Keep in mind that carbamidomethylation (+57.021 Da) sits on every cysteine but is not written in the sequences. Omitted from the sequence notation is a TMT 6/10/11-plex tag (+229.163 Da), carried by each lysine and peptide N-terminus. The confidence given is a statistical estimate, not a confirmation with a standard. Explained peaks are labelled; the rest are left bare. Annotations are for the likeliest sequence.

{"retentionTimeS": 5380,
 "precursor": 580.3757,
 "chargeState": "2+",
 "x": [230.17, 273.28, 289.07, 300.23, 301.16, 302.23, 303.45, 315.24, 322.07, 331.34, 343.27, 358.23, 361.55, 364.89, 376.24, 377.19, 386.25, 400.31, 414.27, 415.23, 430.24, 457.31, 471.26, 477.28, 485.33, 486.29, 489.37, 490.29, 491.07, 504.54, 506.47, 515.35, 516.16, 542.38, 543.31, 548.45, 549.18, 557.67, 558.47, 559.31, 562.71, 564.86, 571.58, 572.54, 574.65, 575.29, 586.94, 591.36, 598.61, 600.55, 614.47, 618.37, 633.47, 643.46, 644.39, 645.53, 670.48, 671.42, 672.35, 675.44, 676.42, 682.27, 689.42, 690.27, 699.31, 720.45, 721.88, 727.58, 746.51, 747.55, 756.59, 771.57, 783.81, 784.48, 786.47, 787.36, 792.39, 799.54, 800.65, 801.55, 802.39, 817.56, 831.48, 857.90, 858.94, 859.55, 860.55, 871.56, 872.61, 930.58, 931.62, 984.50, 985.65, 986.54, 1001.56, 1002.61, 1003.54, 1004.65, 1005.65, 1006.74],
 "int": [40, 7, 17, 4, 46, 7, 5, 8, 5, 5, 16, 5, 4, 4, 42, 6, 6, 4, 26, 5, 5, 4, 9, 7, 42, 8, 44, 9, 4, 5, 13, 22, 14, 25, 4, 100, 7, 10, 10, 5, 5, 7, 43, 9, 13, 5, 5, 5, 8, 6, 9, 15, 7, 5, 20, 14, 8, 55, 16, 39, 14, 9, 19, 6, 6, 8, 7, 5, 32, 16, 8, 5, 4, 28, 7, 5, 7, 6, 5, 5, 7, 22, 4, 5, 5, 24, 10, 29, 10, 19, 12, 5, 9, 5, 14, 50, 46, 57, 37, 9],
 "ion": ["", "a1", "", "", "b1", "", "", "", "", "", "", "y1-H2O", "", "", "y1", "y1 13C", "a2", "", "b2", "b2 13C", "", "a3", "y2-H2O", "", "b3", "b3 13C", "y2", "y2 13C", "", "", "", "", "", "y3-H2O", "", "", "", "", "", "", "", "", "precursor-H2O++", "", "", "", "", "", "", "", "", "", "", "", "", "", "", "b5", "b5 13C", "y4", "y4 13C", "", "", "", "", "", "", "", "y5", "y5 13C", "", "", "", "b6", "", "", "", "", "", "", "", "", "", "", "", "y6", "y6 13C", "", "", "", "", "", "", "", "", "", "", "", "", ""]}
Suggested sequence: ALADALK [good, 85%] / ALEGALK [speculative, 10%]
Another sequence also explains some of the peaks.
Calculated mass: 1158.7378 Da | Mass error: -0.8 ppm | Matched intensity: 38% | Cleavages seen: 5 of 6 | Protein match: NLR family CARD domain-containing protein 3 (NLRC3, Q7RTR2) | Precursor neutral mass: 1158.737 Da | Stretches of unproven order: D4-A5

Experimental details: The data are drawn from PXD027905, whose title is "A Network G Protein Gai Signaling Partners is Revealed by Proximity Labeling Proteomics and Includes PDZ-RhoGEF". The sample was sourced from Homo sapiens. Digested with trypsin. Which instrument and fragmentation? Orbitrap Fusion and CID. The fragment scans are low resolution (about ±0.5 m/z).